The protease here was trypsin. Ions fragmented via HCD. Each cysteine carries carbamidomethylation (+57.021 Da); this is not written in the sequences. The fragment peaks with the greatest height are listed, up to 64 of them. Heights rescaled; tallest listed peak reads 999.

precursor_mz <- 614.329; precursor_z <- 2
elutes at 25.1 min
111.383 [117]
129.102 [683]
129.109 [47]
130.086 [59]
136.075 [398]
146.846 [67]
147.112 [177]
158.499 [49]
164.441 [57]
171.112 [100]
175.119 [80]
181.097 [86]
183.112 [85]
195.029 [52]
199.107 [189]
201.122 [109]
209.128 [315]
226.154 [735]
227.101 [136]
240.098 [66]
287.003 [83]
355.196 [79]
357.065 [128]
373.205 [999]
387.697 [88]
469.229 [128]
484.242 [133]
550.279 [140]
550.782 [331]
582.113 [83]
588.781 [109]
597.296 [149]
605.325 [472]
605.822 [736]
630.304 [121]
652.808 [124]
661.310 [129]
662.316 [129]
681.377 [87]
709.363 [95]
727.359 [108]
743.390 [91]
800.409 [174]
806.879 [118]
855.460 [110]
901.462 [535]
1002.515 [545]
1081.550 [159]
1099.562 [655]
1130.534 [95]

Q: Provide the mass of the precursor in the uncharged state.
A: 1226.643 Da, found by subtracting 1.00728 from the m/z and multiplying the difference by 2.

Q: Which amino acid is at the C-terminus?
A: Residue: lysine (K).

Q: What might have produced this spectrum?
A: KPTTGLQEPEK (0.99)

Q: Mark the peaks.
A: 373.205 [y_3], 605.822 [prec-NH3^2], 226.154 [b_2], 129.102 [y_1-H2O], 1099.562 [y_10], 1002.515 [y_9], 901.462 [y_8], 605.325 [prec-H2O^2], 209.128 [b_2-NH3], 199.107 [PT internal], 147.112 [y_1], 800.409 [y_7], 1081.550 [b_10], 550.279 [y_10^2], 227.101 [EP internal], 484.242 [y_4-H2O], 630.304 [y_5], 855.460 [b_8], 171.112 [GL internal], 743.390 [y_6], 181.097 [PT-H2O internal], 355.196 [y_3-H2O], 130.086 [y_1-NH3]